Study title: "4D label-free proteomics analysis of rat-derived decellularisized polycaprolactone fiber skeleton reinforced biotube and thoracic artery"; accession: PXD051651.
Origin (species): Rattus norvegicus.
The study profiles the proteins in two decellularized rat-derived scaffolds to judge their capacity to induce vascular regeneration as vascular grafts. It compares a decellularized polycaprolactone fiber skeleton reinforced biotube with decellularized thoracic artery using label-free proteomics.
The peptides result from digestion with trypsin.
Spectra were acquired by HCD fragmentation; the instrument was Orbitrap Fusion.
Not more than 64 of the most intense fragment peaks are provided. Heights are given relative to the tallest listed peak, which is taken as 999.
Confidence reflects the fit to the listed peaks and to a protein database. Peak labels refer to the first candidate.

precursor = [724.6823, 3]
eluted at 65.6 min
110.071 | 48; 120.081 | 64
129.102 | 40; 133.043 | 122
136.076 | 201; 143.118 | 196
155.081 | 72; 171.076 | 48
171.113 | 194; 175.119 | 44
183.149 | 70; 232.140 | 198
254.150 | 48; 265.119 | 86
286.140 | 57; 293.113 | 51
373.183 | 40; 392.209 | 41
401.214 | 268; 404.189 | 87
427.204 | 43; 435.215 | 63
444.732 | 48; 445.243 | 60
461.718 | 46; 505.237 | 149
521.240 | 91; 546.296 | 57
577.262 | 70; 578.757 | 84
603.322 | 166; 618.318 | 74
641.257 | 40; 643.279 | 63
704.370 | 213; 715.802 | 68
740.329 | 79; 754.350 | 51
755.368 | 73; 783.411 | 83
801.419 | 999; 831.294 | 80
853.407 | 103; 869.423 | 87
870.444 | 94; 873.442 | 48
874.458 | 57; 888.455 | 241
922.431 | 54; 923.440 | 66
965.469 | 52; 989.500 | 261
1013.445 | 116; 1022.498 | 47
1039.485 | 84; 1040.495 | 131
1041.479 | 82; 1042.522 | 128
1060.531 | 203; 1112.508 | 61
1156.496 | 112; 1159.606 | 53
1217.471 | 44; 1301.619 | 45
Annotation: [(175.12, "y1 +R"), (546.30, "y5"), (603.32, "y6 +G"), (704.37, "y7 +T"), (801.42, "y8 +P"), (401.21, "y8++"), (888.46, "y9 +S"), (444.73, "y9++"), (989.50, "y10 +T"), (1060.53, "y11 +A"), (1159.61, "y12 +V"), (171.11, "b2 +VA"), (286.14, "b3 +D"), (577.26, "b6 +SGF"), (740.33, "b7 +Y"), (853.41, "b8 +L"), (1013.45, "b9 +C(cam)"), (1112.51, "b10 +V"), (783.41, "y8-H2O"), (392.21, "y8-H2O++"), (870.44, "y9-H2O"), (1042.52, "y11-H2O"), (1301.62, "y13-H2O"), (143.12, "a2"), (120.08, "imm(F)"), (133.04, "imm(C(cam))"), (136.08, "imm(Y)")]
Candidate: VADSGFYLC(cam)VATSPTGTAQAR, 99%
Formula: C93H146N26O32S
Calculated monoisotopic mass: 2171.0317 Da
Precursor error: -3.1 ppm
Backbone bonds with an ion: 14 of 20
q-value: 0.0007
From protein: Heparan sulfate proteoglycan 2 (Hspg2, F1LTJ5)
Species: Rattus norvegicus
Residues whose order the peaks leave open: V1-A2, S4-F6, T17-A20